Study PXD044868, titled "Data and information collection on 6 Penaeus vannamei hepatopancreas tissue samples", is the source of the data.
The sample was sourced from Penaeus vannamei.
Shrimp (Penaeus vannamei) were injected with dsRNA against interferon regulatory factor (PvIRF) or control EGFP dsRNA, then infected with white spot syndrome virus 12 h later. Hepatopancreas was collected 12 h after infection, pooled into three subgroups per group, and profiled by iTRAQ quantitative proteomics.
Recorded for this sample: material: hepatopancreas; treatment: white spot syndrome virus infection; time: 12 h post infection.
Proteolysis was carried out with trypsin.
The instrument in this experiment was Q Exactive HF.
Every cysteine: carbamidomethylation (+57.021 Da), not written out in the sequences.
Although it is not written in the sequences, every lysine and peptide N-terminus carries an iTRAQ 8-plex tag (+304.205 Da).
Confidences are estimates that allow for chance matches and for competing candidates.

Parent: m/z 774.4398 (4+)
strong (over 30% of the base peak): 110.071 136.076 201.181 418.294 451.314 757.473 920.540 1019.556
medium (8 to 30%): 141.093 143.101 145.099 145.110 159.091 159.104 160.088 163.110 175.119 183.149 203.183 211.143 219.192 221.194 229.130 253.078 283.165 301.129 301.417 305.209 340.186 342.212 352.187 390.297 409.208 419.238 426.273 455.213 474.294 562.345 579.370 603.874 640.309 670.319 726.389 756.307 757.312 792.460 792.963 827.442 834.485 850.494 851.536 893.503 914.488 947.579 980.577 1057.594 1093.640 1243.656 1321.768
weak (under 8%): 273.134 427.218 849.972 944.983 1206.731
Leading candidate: LPLEYHPLEDYVDLLEKPFR (probable, 90%)
Mods: only the fixed ones
Molecular formula: C132[13C]14H224N32[15N]2O39
Theoretical neutral mass: 3093.7000 Da
Precursor mass error: +9.7 ppm
Intensity explained: 57%
Bond coverage: 14 of 19
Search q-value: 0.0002
Residues the ladder does not order: P2-E4, P7-L8, P18-F19
Ion assignments:
immonium H	110.071
immonium Y	136.076
y1	175.119
int(PL-CO)	183.149
int(PL)	211.143
int(YH-CO)	273.134
int(YH)	301.129
cleaved tag	305.209
int(PLE)	340.186
a1	390.297
b1	418.294
y3	419.238
y4++	426.273
int(PLED)	455.213
y9+++	474.294
int(EK)	562.345
y7++	603.874
int(PLEYH)	640.309
b4	757.473
y10++	792.460
y10++ 13C	792.963
y11++	849.972
y4	851.536
y12++	914.488
b5	920.540
b13++	944.983
y5	980.577
y14++	1019.556
b6	1057.594
y7	1206.731
y8	1321.768